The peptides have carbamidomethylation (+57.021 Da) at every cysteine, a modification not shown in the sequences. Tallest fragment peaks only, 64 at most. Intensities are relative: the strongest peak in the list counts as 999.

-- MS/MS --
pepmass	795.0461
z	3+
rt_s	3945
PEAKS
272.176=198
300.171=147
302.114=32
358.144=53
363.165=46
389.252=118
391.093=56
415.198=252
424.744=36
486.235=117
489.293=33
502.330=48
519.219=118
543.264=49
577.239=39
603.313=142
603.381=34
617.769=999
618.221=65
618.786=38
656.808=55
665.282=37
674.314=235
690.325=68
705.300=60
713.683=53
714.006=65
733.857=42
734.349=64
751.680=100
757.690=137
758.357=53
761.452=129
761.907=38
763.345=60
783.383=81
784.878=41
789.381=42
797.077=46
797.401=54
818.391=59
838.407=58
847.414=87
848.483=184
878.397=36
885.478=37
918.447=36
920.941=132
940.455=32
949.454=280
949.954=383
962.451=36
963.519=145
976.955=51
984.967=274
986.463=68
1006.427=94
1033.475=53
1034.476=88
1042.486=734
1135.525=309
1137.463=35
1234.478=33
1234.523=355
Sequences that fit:
* IWDAGFQVDCDLDSGTTLNKK 0.99
PTMs: only the fixed ones
Theoretical neutral mass: 2382.1162 Da
Observed mass: 2382.116 Da
Matched peaks: 389.252 = y3, 502.330 = y4, 603.381 = y5, 761.452 = y7, 848.483 = y8, 424.744 = y8^2+, 963.519 = y9, 783.383 = y14^2+, 847.414 = y15^2+, 920.941 = y16^2+, 949.454 = y17^2+, 984.967 = y18^2+, 1042.486 = y19^2+, 1135.525 = y20^2+, 300.171 = b2, 415.198 = b3, 486.235 = b4, 690.325 = b6, 818.391 = b7, 838.407 = y15-18^2+, 940.455 = y17-18^2+, 1033.475 = y19-18^2+, 272.176 = a2, 302.114 = int(WD), 391.093 = int(DCD), 949.954 = y17^2+ 13C

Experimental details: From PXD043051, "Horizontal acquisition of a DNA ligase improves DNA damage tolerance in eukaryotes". Taxonomy: Adineta vaga. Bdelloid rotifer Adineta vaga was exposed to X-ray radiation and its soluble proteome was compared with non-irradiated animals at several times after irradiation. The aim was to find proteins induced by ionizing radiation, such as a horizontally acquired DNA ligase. Experimental condition: material: whole animal soluble protein extract. enzyme=trypsin. The instrument used was timsTOF Pro.